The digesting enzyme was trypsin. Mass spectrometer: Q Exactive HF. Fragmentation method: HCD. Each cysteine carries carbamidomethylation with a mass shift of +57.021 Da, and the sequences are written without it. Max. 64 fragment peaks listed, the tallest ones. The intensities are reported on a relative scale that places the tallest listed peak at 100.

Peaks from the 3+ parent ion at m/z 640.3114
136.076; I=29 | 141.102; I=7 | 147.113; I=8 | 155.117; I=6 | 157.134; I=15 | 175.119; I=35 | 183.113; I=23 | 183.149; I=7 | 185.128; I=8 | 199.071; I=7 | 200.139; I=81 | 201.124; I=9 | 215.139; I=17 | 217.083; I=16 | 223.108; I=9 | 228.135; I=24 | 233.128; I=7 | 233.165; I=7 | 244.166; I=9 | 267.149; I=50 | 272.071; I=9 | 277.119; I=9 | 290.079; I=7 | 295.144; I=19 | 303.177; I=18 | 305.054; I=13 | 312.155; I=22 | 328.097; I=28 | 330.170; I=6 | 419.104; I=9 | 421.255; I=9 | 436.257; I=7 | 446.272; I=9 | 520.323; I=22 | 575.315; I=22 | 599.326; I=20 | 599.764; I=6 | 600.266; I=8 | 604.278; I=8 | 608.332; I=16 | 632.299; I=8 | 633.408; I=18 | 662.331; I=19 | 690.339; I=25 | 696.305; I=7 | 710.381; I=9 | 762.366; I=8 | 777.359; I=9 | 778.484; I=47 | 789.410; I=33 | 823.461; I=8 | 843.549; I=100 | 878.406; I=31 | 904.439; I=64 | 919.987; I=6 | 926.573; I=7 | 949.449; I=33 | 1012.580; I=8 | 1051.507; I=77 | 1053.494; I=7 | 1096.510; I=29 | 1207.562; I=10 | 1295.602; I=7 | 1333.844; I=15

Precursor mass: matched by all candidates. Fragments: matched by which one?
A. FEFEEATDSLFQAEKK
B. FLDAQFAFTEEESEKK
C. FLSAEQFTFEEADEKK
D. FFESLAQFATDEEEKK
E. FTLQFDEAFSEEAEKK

Answer: D
Matches (b and y ions) = 2 for A, 2 for B, 2 for C, 9 for D and 1 for E.

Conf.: 99%
Fragment ions:
y4²⁺	267.149
y8	949.449
y7	878.406
y9	1096.510
y5	662.331
b2	295.144
y6	777.359
y1	147.113
y10-NH3²⁺	604.278
y11	1295.602